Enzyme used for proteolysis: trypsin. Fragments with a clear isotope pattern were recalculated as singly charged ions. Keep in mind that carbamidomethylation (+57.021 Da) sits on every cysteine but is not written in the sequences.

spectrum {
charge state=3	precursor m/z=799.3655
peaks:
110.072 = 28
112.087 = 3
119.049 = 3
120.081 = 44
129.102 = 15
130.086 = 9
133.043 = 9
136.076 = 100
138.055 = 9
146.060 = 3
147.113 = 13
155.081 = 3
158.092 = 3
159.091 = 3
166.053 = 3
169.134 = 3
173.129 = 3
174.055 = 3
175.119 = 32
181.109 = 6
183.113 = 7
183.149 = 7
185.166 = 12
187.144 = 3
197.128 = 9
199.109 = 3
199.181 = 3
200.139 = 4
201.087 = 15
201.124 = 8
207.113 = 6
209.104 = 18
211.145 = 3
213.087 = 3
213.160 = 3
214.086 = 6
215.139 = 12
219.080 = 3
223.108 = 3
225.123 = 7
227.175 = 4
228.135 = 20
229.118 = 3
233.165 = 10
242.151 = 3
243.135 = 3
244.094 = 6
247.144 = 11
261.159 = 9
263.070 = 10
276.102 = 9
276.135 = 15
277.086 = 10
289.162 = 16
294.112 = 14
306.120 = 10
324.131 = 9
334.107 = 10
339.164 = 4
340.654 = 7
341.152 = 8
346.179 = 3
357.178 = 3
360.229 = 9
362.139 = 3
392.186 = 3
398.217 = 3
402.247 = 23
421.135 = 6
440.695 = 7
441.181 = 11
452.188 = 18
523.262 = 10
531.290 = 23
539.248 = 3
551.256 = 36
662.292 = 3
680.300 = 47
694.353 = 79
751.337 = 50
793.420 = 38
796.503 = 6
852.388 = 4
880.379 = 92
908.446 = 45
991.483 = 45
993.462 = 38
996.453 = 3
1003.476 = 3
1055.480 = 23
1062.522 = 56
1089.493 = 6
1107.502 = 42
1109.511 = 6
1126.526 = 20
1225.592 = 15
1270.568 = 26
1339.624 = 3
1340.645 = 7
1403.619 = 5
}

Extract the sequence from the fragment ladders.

For the precursor at m/z 799.3655 in charge state 3+, the neutral mass is 2395.075 Da.

The y series is read from the C-terminus and starts from water plus a proton (19.018):
y1 175.119: +156.101 = R
y2 289.162: +114.043 = N
y3 402.247: +113.085 = L/I
y4 531.290: +129.043 = E
y5 694.353: +163.063 = Y
y6 793.420: +99.067 = V
y7 908.446: +115.026 = D
y8 1055.480: +147.034 = M(+15.99)
y9 1126.526: +71.046 = A
y11 1403.619: +277.093 = a gap, perhaps N + Y
Last y -> MH+ (whole peptide): 992.46 = a gap (residues unknown)

b ions, from the N-terminus, starting at a proton (1.007):
b2 209.104: +208.097 = a gap, perhaps A + H
b3 324.131: +115.027 = D
b4 452.188: +128.057 = Q
b5 551.256: +99.068 = V
b6 680.300: +129.044 = E
b7 751.337: +71.037 = A
b8 880.379: +129.042 = E
b9 993.462: +113.083 = L/I
b10 1107.502: +114.040 = N
b11 1270.568: +163.066 = Y

These singly charged ions give only part of the sequence: [208.097]DQVEAELNYAM[+15.9949]DVYELNR. Any L could be I.

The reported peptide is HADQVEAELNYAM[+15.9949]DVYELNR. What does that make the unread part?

Gap 208.097 -> HA (208.096)
Total: 2395.075 Da calculated, 2395.075 Da from the precursor.

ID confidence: firm, 99%
Annotation:
imm H 110.07
imm R-NH3 112.09
imm Y 136.08
y1-NH3 158.09
y1 175.12
a2 181.11
internal-QV-CO 200.14
internal-EA 201.09
internal-VE-CO 201.12
b2 209.10
internal-EL-CO 215.14
internal-AM[+15.9949] 219.08
internal-EL-H2O 225.12
internal-QV 228.14
internal-VE 229.12
internal-EL 243.14
internal-DQ 244.09
internal-M[+15.9949]D 263.07
b5²⁺ 276.14
y2 289.16
b3-H2O 306.12
b3 324.13
internal-AM[+15.9949]D 334.11
y5-NH3²⁺ 339.16
b6²⁺ 340.65
internal-QVE 357.18
internal-M[+15.9949]DV 362.14
y3 402.25
b8²⁺ 440.70
b4 452.19
a5 523.26
y4 531.29
b5 551.26
b6-H2O 662.29
b6 680.30
y5 694.35
b7 751.34
y6 793.42
a8 852.39
b8 880.38
y7 908.45
y8-CH4SO 991.48
b9 993.46
y8 1055.48
y9-CH4SO 1062.52
b10-H2O 1089.49
b10 1107.50
y9 1126.53
y10-CH4SO 1225.59
b11 1270.57
y11-CH4SO 1339.62
y11 1403.62